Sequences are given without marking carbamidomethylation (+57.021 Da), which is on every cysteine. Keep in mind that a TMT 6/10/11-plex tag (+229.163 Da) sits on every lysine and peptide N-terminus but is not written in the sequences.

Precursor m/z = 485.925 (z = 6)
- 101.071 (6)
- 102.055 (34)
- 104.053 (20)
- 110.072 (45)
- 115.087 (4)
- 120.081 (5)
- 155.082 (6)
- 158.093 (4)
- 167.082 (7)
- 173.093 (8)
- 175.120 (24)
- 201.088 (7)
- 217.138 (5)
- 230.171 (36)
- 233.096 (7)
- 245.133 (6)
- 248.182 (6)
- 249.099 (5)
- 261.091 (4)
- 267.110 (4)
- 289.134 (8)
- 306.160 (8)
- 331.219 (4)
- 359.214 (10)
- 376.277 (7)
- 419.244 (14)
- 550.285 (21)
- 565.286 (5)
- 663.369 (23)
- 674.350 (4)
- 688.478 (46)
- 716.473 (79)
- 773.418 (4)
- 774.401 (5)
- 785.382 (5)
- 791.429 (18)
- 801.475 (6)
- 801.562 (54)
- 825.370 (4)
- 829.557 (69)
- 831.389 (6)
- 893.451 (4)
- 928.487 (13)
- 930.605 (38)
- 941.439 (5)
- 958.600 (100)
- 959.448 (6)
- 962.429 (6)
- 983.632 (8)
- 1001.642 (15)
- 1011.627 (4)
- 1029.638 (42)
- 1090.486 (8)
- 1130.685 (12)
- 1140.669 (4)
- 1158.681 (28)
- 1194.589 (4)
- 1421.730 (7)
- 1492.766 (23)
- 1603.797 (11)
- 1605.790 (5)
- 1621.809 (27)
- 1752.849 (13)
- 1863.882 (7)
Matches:
1. EKLEAEMEAARHEHQLMLMR (prob. 0.99)
PTMs: only the fixed ones | Calculated monoisotopic mass: 2909.5080 Da | Intensity explained: 89% | Cleavages seen: 17 of 19 | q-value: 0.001 | From protein: Paraspeckle component 1 (PSPC1, Q8WXF1)
Annotation: 958.60 is b4 | 716.47 is b2 | 829.56 is b3 | 801.56 is a3 | 688.48 is a2 | 110.07 is H immonium | 1029.64 is b5 | 930.61 is a4 | 230.17 is intact tag | 102.06 is E immonium | 1158.68 is b6 | 1621.81 is y13 | 175.12 is y1 | 663.37 is y5 | 1492.77 is y12 | 550.29 is y4 | 104.05 is M immonium | 791.43 is y6 | 1001.64 is a5 | 419.24 is y3 | 928.49 is y7 | 1752.85 is y14 | 1130.69 is a6 | 1603.80 is y13-18 | 359.21 is b1 | 289.13 is y2-17 | 306.16 is y2 | 173.09 is internal-EA-28 | 233.10 is internal-EM-28 | 1421.73 is y11 | 201.09 is internal-EA | 1863.88 is y15-18 | 101.07 is Q immonium | 245.13 is internal-LM | 774.40 is y6-17 | 217.14 is internal-LM-28 | 249.10 is internal-HE-18 | 158.09 is y1-17 | 261.09 is internal-EM | 1194.59 is y9 | 331.22 is a1 | 267.11 is internal-HE | 1011.63 is b5-18 | 1140.67 is b6-18

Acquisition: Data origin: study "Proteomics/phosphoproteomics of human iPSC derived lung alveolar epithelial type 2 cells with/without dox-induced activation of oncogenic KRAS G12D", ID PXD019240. The sample material stems from Homo sapiens. Sample details: strain: iPSC line with NKX2-1 GFP and SFTPC tdTomato reporters; material: iPSC-derived alveolar epithelial type 2 cells; genotype: doxycycline-inducible KRAS G12D in AAVS1; extract: whole proteome; tmt mix: doxycycline vs vehicle. Digestion enzyme: trypsin. The instrument in this experiment was Q Exactive HF-X. These are deconvoluted peaks, so an ion of higher charge, the precursor included, can appear at its 1+ m/z.